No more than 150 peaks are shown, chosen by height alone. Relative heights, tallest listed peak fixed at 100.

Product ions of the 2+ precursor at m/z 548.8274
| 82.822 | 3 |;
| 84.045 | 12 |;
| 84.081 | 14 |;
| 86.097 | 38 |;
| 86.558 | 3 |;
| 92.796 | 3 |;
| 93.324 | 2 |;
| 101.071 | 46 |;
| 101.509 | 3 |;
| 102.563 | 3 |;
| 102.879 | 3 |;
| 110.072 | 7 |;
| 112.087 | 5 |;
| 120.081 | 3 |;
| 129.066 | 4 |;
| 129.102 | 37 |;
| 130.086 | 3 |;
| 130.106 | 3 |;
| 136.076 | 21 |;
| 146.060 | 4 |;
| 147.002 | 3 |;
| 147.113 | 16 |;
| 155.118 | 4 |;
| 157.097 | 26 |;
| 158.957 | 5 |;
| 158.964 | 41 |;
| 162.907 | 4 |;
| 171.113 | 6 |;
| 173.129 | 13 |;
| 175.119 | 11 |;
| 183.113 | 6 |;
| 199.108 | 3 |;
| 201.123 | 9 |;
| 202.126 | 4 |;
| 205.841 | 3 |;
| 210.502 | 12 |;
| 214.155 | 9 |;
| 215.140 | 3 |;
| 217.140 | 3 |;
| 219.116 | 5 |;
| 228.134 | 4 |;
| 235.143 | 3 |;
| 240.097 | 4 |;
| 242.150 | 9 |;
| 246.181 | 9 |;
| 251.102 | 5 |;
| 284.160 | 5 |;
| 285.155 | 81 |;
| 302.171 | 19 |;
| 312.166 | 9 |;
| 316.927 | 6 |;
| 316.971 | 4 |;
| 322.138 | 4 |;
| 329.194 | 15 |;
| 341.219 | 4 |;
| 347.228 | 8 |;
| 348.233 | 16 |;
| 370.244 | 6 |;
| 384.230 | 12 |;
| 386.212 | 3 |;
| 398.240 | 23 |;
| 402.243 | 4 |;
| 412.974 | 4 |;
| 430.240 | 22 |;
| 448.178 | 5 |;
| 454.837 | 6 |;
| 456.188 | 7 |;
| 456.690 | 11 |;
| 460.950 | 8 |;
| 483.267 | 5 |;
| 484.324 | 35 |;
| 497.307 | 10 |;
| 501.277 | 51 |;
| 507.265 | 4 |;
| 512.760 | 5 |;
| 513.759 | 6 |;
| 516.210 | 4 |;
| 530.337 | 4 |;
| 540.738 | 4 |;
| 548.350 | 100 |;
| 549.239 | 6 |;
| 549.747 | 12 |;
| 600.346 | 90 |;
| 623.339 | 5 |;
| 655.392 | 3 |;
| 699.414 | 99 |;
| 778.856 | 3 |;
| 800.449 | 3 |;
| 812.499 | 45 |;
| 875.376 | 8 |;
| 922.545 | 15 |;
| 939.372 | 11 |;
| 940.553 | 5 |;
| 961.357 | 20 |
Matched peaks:
699.414,y7
600.346,y6
285.155,b3
501.277,y5
101.071,immonium Q
812.499,y8
86.097,immonium L/I
129.102,a2
157.097,b2
398.240,b4
430.240,y4
329.194,y3
84.045,immonium Q-NH3
175.119,y1
497.307,b5
214.155,QI-CO internal
312.166,y3-NH3
242.150,QI internal
370.244,a4
171.113,VA internal
483.267,y5-H2O
112.087,immonium R-NH3
940.553,y9
228.134,VQ internal
341.219,VQI internal
130.106,a2 isotope
199.108,TP internal
Possible identities:
1. GVQIVVATPGR [99%]
Molecular formula: C48H85N15O14 | Theoretical neutral mass: 1095.6400 Da | Share of listed intensity explained: 53% | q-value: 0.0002 | Source protein: DEAD-box ATP-dependent RNA helicase (NVIE_022610, A0A060HM29) | Residues: 120-130 | Species: Nitrososphaera viennensis | Measured neutral mass: 1095.640 Da | Order not shown by the fragments: G1-V2, P9-G10

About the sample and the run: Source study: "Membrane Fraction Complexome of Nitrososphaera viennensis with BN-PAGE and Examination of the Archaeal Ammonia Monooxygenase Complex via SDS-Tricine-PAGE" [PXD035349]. Material from Nitrososphaera viennensis EN76 was analysed. Conditions of this sample: strain: EN76; material: membrane fraction; medium: freshwater medium with ammonium chloride and pyruvate; setting: continuous bioreactor culture; extract: n-dodecyl-beta-D-maltoside solubilised membrane proteins, gel bands. Digestion was done with trypsin. The spectra were recorded on Q Exactive HF. Multiply charged fragments may be listed at their singly charged m/z, since the data were charge-deconvoluted.